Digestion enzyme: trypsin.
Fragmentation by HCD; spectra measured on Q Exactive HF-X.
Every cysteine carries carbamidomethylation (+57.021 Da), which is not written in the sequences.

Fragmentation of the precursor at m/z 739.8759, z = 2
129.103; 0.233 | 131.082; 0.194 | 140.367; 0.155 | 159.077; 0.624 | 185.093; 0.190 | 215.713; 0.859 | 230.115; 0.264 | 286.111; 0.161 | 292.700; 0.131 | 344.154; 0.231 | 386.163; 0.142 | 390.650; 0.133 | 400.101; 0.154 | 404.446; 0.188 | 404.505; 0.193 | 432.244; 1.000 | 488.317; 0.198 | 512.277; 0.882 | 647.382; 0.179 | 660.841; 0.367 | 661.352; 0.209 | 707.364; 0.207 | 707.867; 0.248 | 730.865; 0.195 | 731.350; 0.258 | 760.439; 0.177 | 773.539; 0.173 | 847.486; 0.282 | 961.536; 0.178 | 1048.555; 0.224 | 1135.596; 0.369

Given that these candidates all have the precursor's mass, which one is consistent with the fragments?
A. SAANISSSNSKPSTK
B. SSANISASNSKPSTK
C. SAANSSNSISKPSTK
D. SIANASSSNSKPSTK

Answer: C
How many b and y ions does each candidate match? 7 for A, 2 for B, 10 for C and 2 for D.

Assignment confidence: secure, 99%
Annotation:
* 129.103 = y1-H2O
* 131.082 = a2
* 159.077 = b2
* 185.093 = PS internal
* 230.115 = b3
* 344.154 = b4
* 432.244 = y4
* 647.382 = y6
* 660.841 = y13²⁺
* 730.865 = parent-H2O²⁺
* 731.350 = parent-NH3²⁺
* 847.486 = y8
* 961.536 = y9
* 1048.555 = y10
* 1135.596 = y11